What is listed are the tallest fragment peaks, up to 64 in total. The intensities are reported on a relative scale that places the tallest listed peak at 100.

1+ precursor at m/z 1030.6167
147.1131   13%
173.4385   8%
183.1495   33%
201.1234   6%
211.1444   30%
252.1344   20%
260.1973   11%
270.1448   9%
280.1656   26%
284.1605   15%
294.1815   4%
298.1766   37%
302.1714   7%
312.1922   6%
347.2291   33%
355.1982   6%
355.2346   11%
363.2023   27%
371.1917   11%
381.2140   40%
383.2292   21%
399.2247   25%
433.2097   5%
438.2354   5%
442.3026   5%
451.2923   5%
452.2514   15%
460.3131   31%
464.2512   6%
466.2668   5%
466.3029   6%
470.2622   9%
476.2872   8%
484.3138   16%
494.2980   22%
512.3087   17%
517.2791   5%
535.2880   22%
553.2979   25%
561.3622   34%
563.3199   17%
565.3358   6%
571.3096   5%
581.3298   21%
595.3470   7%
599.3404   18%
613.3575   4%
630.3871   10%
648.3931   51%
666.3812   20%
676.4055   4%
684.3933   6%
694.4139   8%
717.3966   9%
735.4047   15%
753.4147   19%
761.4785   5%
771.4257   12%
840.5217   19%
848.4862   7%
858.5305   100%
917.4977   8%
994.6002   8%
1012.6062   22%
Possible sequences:
- ATPLSTLSLK - confident, 99%
Modified residues: none; Chemical formula: C46H83N11O15; Precursor mass error: +2.3 ppm; Matched intensity: 68%; Bond coverage: 8 of 9; From protein: Lysine-specific histone demethylase 1A (KDM1A, O60341); Location: 541-550; Taxon: Homo sapiens; Order taken from the database: A1-T2
Peak identities:
147.1131   13% "y1"
173.4385   8% "n/a"
183.1495   33% "int PL-CO"
201.1234   6% "int LS"
211.1444   30% "int PL"
252.1344   20% "n/a"
260.1973   11% "y2"
270.1448   9% "b3"
280.1656   26% "int PLS-H2O"
284.1605   15% "int LST-H2O"
294.1815   4% "int TPL-H2O"
298.1766   37% "int PLS"
302.1714   7% "int LST"
312.1922   6% "int TPL"
347.2291   33% "y3"
355.1982   6% "n/a"
355.2346   11% "a4"
363.2023   27% "n/a"
371.1917   11% "n/a"
381.2140   40% "n/a"
383.2292   21% "b4"
399.2247   25% "int TPLS"
433.2097   5% "n/a"
438.2354   5% "n/a"
442.3026   5% "y4-H2O"
451.2923   5% "n/a"
452.2514   15% "b5-H2O"
460.3131   31% "y4"
464.2512   6% "n/a"
466.2668   5% "n/a"
466.3029   6% "n/a"
470.2622   9% "b5"
476.2872   8% "n/a"
484.3138   16% "n/a"
494.2980   22% "n/a"
512.3087   17% "int PLSTL"
517.2791   5% "n/a"
535.2880   22% "n/a"
553.2979   25% "b6-H2O"
561.3622   34% "y5"
563.3199   17% "n/a"
565.3358   6% "n/a"
571.3096   5% "b6"
581.3298   21% "n/a"
595.3470   7% "n/a"
599.3404   18% "int PLSTLS"
613.3575   4% "n/a"
630.3871   10% "y6-H2O"
648.3931   51% "y6"
666.3812   20% "b7-H2O"
676.4055   4% "n/a"
684.3933   6% "b7"
694.4139   8% "n/a"
717.3966   9% "n/a"
735.4047   15% "n/a"
753.4147   19% "b8-H2O"
761.4785   5% "y7"
771.4257   12% "b8"
840.5217   19% "y8-H2O"
848.4862   7% "n/a"
858.5305   100% "y8"
917.4977   8% "n/a"
994.6002   8% "n/a"
1012.6062   22% "precursor-H2O"

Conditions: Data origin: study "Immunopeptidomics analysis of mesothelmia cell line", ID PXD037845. The sample derives from Homo sapiens. Take into account that no protease digestion was applied to these peptides. Recorded on Orbitrap Fusion.